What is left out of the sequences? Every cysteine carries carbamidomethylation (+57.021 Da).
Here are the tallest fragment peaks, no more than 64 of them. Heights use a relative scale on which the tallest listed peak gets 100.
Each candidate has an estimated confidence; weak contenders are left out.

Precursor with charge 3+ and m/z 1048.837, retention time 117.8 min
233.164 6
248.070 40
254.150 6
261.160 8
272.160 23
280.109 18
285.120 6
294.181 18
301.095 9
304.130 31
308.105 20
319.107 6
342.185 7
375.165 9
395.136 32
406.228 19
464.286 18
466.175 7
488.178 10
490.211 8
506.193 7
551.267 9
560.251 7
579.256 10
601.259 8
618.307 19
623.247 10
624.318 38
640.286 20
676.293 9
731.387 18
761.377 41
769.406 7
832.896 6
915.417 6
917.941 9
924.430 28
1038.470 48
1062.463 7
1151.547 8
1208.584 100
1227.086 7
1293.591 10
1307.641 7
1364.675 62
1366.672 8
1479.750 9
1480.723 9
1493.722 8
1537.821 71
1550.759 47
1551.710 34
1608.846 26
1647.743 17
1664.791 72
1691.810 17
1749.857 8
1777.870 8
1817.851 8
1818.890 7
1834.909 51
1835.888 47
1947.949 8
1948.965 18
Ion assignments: 294.181: y2 +FK; 464.286: y4 +GL; 624.318: y5 +C; 761.377: y6 +H; 924.430: y7 +Y; 1038.470: y8 +N; 1151.547: y9 +L; 1208.584: y10 +G; 1307.641: y11 +V; 1364.675: y12 +G; 1493.722: y13 +E; 1550.759: y14 +G; 1664.791: y15 +N; 832.896: y15++; 1777.870: y16 +I; 1834.909: y17 +G; 917.941: y17++; 1947.949: y18 +L; 1227.086: y23++; 272.160: b3 +LAS; 579.256: b5 +CF; 1480.723: b14; 1647.743: y15-NH3; 1817.851: y17-NH3; 254.150: b3-H2O; 551.267: a5; 233.164: int FI-CO; 248.070: int SC; 261.160: int FI; 280.109: int CF-CO; 301.095: int ASC-H2O; 304.130: int MAT; 308.105: int CF; 319.107: int ASC; 395.136: int SCF; 466.175: int ASCF; 1948.965: y18 isotope
Best candidate: LASCFIDSMATLGINGEGVGLNYHCGLFK
P(correct): 99%
Modified residues: only the fixed ones | Formula: C138H214N36O42S3 | Matched intensity: 68% | Order taken from the database: L1-S3, C4-F5, D7-T11, G26-L27, F28-K29

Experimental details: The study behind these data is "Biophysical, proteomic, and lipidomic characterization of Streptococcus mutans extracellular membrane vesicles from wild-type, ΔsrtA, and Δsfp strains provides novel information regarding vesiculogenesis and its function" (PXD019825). The sample was prepared from Streptococcus mutans serotype C. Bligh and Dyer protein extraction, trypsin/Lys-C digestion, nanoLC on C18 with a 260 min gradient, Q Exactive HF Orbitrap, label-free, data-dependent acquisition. Sample conditions: material: cytoplasmic membrane; medium: Terleckyj defined medium; genotype: sfp deletion. The proteins underwent trypsin digestion. Measurements were performed with Q Exactive HF as the instrument.